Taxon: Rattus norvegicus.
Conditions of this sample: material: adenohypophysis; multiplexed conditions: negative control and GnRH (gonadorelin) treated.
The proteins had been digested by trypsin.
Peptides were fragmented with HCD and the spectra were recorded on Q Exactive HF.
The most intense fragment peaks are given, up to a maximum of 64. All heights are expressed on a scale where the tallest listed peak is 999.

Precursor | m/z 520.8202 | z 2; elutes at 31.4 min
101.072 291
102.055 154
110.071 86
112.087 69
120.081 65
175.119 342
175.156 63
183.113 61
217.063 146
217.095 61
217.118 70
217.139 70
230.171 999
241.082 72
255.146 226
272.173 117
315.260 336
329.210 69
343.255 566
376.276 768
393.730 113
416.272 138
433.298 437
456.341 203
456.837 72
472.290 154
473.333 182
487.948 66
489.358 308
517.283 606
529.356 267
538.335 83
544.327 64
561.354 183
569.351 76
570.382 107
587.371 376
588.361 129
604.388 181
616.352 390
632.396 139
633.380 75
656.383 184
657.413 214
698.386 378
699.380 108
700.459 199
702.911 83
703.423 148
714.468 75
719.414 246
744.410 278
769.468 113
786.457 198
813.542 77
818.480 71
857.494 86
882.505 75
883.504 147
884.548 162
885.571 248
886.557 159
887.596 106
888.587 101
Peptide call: [+229.1629]-LPESIPR
Match confidence: moderate, 65%
Also possible: [+229.1629]-IPESLPR [very weak, 25%]
The sequence fits with Ile and with Leu.
Precursor neutral mass: 1039.626 Da
Explained peaks, taking the likeliest candidate: [(102.055, "imm(E)"), (112.087, "imm(R-NH3)"), (175.119, "y(1)"), (230.171, "intact tag"), (255.146, "y(2)-NH3"), (272.173, "y(2)"), (315.260, "a(1)"), (343.255, "b(1)"), (472.290, "y(4)"), (569.351, "b(3)"), (656.383, "b(4)"), (698.386, "y(6)"), (769.468, "b(5)")]